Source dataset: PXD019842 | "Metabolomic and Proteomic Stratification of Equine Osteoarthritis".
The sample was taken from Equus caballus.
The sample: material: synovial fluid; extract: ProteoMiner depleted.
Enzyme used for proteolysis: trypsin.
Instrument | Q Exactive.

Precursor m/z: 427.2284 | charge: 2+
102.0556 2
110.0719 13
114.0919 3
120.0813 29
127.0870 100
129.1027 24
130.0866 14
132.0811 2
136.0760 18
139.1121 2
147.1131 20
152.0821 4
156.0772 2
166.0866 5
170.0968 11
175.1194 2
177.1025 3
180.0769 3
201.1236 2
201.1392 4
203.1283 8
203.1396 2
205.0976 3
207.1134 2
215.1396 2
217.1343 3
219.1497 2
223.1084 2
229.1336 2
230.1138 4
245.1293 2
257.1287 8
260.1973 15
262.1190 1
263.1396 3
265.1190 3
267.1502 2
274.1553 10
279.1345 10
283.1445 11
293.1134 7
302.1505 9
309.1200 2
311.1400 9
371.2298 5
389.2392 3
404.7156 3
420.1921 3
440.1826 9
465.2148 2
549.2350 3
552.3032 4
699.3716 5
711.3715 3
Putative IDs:
- [Delta:H(2)C(2)]-FAGYIEK (confidence 80%)
- [Delta:H(2)C(2)]-FAGYEIK (confidence 10%)
Neutral mass: 852.442 Da
Fragment matches under the best match: imm F = 120.08, y(1)-H2O = 129.10, y(1) = 147.11, imm Y = 136.08, y(1)-NH3 = 130.09, a(3) = 274.16, b(3) = 302.15, y(3)-H2O = 371.23, y(4) = 552.30, y(3) = 389.24, a(2) = 217.13, b(4) = 465.21, b(2) = 245.13, imm E = 102.06